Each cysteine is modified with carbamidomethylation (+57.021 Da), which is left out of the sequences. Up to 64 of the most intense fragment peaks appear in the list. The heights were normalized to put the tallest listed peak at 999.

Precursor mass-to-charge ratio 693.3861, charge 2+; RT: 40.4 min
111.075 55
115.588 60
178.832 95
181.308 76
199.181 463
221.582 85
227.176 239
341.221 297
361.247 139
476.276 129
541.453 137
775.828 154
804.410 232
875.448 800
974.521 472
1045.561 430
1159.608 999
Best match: LINAVAEQADLTK [almost certain]
PTMs: none
Elemental formula: C60H104N16O21
Theoretical neutral mass: 1384.7562 Da
Precursor error: +1.0 ppm
Intensity explained: 86%
Bonds covered: 7 of 12
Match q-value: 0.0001
Taxon: Staphylococcus aureus
Neutral mass: 1384.758 Da
Cleavage: one end was not made by the enzyme
Order not fixed by the main ion series: E7-A9, L11-K13
Annotated peaks:
- 199.18: a2
- 227.18: b2
- 341.22: b3
- 361.25: y3
- 476.28: y4
- 804.41: y7
- 875.45: y8
- 974.52: y9
- 1045.56: y10
- 1159.61: y11

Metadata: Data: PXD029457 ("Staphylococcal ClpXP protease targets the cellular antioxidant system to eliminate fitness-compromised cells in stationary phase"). The biological material was derived from Staphylococcus aureus. Protein digestion was performed with trypsin. Instrument used: Orbitrap Fusion Lumos.